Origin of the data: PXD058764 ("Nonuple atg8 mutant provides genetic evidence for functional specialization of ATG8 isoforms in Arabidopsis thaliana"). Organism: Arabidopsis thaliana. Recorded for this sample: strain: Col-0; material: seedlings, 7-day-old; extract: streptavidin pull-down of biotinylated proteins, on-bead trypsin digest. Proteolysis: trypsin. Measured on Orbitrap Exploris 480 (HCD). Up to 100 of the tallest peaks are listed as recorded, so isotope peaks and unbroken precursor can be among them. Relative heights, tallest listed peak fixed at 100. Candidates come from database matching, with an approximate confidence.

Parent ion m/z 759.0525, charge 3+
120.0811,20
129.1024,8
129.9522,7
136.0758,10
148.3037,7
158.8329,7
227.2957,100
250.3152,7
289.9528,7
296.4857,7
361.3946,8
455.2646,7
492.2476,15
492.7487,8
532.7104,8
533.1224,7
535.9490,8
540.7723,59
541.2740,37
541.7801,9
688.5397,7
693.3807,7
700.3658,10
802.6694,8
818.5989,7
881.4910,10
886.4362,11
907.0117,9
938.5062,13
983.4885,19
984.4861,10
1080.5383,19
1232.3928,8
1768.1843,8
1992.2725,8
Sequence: FEQLHLLGEGAPPDATFFASK [0.90]
Modified residues: none
Formula: C106H155N25O31
Mass error: +1.6 ppm
Intensity explained: 50%
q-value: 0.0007
Peak labels: imm(F) at 120.0811; y1-H2O at 129.1024; y9^2 at 492.2476; y9^2 M+1 at 492.7487; y10^2 at 540.7723; y10^2 M+1 at 541.2740; y10^2 M+2 at 541.7801; y6 at 700.3658; b7 at 881.4910; y8 at 886.4362; b8 at 938.5062; y9 at 983.4885; y9 M+1 at 984.4861; y10 at 1080.5383